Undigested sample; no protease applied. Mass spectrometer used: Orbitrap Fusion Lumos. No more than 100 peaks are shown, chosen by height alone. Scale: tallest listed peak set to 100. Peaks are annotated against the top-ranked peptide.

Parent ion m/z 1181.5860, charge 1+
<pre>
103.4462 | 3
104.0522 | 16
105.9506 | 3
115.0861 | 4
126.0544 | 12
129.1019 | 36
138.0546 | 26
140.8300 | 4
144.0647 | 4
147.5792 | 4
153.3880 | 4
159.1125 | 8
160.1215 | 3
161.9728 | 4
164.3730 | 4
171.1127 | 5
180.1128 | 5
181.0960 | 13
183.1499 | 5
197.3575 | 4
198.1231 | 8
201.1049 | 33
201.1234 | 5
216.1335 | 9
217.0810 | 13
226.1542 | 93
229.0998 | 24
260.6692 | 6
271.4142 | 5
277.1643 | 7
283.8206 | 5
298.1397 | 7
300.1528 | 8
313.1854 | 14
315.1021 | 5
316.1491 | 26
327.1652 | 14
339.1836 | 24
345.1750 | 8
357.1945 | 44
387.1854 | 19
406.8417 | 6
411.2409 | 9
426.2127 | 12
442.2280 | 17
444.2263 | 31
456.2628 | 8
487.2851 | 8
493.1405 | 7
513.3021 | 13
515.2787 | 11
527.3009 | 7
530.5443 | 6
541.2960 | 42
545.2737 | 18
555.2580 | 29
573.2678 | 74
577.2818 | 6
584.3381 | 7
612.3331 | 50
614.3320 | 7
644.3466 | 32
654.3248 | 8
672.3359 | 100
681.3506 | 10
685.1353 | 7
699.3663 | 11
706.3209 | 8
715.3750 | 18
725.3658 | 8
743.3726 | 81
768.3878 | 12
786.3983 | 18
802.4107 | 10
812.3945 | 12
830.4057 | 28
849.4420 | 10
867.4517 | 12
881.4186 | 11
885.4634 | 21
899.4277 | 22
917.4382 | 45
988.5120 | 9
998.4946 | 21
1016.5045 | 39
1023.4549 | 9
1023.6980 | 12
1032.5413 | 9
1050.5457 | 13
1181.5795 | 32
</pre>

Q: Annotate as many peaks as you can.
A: 104.0522 (Imm-M); 171.1127 (internal-VA); 198.1231 (internal-KS-H2O); 201.1049 (a2+); 216.1335 (internal-KS); 217.0810 (internal-SE); 226.1542 (internal-PK); 229.0998 (b2+); 298.1397 (internal-SEV-H2O); 300.1528 (internal-EVA); 313.1854 (internal-PKS); 316.1491 (internal-SEV); 327.1652 (internal-KSE-H2O); 345.1750 (internal-KSE); 357.1945 (b3+); 387.1854 (internal-SEVA); 442.2280 (internal-PKSE); 444.2263 (b4+); 541.2960 (internal-PKSEV); 545.2737 (a5+); 555.2580 (b5-H2O+); 573.2678 (b5+); 612.3331 (internal-PKSEVA); 654.3248 (b6-H2O+); 672.3359 (b6+); 715.3750 (a7+); 725.3658 (b7-H2O+); 743.3726 (b7+); 802.4107 (a8+); 812.3945 (b8-H2O+); 830.4057 (b8+); 899.4277 (b9-H2O+); 917.4382 (b9+); 988.5120 (a10+); 998.4946 (b10-H2O+); 1016.5045 (b10+); 1032.5413 (y10-H2O+); 1050.5457 (y10+); 1181.5795 (precursor+)

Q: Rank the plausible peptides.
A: MPKSEVASSVF
Estimated confidence: confident, 99%
Competing matches: none

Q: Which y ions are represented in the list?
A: y10.

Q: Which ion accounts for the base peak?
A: Ion: b6+. m/z: 672.3359. Corresponds to the first 6 residues (MPKSEV), charge 1+.

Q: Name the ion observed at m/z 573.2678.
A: For m/z 573.2678, the assignment is b5+: the first 5 residues (MPKSE), charge 1+.